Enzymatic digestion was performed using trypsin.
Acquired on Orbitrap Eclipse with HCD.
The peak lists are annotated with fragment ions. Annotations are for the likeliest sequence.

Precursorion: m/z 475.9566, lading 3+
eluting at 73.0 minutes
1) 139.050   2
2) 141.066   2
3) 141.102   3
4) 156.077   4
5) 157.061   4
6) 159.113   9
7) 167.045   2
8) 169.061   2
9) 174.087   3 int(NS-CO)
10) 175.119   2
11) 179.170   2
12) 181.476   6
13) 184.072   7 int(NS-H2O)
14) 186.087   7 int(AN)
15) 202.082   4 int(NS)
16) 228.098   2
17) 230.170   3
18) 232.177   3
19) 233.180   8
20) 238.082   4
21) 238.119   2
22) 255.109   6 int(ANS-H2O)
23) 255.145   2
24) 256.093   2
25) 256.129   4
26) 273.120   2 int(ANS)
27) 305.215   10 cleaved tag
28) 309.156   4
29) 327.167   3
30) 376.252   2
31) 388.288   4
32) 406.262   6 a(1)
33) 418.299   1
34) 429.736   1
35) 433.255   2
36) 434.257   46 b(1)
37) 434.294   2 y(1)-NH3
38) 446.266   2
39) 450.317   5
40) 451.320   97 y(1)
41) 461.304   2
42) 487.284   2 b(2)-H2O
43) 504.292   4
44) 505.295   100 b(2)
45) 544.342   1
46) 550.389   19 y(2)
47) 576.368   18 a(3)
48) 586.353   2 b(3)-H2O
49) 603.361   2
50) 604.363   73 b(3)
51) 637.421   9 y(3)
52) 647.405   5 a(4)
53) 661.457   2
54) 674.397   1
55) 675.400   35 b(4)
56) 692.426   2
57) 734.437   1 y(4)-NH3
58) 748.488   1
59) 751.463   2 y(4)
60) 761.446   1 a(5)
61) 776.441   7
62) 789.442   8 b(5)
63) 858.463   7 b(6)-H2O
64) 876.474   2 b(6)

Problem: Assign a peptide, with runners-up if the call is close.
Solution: (tmtpro)-EAVANSVK(tmtpro)
Estimated confidence: very high, 99%
Other contenders: none found

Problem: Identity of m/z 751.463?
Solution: You are looking at y(4) at m/z 751.463, which corresponds to the last 4 residues (NSVK), charge 1+.

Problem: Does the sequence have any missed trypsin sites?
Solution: None.

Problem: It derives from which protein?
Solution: 1-phosphatidylinositol 4,5-bisphosphate phosphodiesterase beta-4 (PLCB4, Q15147, Homo sapiens), residues 529 to 536 (not unique: other genes encoding it, 1).

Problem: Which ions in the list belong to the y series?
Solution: y1, y2, y3 and y4.